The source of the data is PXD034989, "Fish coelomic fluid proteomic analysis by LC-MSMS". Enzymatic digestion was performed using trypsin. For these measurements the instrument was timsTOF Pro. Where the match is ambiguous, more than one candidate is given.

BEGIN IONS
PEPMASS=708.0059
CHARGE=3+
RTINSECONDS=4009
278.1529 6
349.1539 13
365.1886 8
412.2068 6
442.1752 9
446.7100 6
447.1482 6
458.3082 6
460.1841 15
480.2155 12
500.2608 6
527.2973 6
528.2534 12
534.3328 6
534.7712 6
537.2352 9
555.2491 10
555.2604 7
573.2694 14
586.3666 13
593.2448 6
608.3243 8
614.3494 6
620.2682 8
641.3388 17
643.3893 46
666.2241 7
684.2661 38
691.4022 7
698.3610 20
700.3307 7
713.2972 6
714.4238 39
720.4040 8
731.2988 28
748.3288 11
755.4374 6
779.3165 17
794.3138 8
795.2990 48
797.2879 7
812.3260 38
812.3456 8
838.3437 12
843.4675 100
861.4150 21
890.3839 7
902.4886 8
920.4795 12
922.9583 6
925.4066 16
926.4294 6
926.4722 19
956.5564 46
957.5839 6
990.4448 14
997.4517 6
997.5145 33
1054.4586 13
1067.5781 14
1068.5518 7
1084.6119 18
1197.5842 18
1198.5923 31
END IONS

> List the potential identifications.
NYLHIGIDAAELQM[Oxidation]GDSMK
How sure: firm, 99%

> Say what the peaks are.
y2 at 278.1529, y3 at 365.1886, y4 at 480.2155, a4 at 500.2608, int(YLHI) at 527.2973, b4 at 528.2534, b10++ at 534.7712, y5 at 537.2352, y6-CH4SO at 620.2682, b5 at 641.3388, y6 at 684.2661, b6 at 698.3610, y7-CH4SO at 748.3288, y7-H2O at 794.3138, y7-NH3 at 795.2990, y7 at 812.3260, y8-CH4SO at 861.4150, y17++ at 922.9583, y8 at 925.4066, b8 at 926.4722, b9 at 997.5145, y9 at 1054.4586, b10 at 1068.5518, b11 at 1197.5842
Looks chimeric with: EAMQLEAGAGVAIR (2+), giving y4 at 458.3082, b4 at 460.1841, b5 at 573.2694, y6 at 586.3666, y7 at 643.3893, y8 at 714.4238, y9 at 843.4675, y10 at 956.5564, y11 at 1084.6119